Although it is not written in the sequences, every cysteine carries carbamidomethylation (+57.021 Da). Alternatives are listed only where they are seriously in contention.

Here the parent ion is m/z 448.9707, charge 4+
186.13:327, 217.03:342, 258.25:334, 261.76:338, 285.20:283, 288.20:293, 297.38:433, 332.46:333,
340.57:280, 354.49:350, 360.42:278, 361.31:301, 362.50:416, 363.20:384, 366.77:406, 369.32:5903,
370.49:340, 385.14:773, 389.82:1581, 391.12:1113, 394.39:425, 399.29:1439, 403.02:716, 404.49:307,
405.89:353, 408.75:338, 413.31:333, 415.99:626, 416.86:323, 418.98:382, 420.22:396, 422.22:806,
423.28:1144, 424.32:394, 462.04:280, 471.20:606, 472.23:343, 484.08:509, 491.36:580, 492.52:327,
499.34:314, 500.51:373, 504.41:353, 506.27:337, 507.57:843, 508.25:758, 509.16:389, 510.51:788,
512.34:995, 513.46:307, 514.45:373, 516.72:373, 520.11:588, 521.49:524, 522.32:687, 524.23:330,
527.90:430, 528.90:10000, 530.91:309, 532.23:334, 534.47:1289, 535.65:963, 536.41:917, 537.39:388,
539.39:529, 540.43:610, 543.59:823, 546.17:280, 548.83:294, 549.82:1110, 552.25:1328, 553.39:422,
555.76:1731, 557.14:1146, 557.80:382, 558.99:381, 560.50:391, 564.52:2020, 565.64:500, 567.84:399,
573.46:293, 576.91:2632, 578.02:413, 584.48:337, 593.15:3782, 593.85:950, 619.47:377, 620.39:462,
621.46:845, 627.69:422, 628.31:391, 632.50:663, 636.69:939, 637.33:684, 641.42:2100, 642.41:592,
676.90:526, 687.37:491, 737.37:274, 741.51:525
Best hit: RQNLEHYN[Deamidated]GKEFEK (confidence 99%)
PTMs: deamidation on N8
Precursor mass error: -0.2 ppm
Bond coverage: 9 of 13
Neutral mass: 1791.854 Da
Order not shown by the fragments: R1-Q2, Y7-N8, G9-K10, F12-E13
Peaks accounted for: [(423.28, "y3 +FEK"), (552.25, "y4 +E"), (369.32, "y6²⁺ +GK"), (576.91, "y9²⁺ +HYN[Deamidated]"), (285.20, "b2 +RQ"), (399.29, "b3 +N"), (512.34, "b4 +L"), (641.42, "b5 +E"), (389.82, "b6²⁺ +H"), (528.90, "b8²⁺ +YN[Deamidated]"), (621.46, "b10²⁺ +GK"), (549.82, "b13³⁺ +EFE"), (424.32, "y3 iso1"), (513.46, "b4 iso1"), (553.39, "y4 iso1"), (642.41, "b5 iso1")]

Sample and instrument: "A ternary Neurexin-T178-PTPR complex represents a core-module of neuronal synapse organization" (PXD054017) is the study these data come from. The study's record names Mus musculus and Rattus norvegicus. Conditions of this sample: material: brain membrane fraction; genotype: NRX3 knockout; treatment: affinity purification with anti-NRX3; method: Orbitrap Elite, CID top10. Digestion protease: trypsin. MS2 fragmentation method: CID. MS2 resolution: low (0.5 m/z tolerance).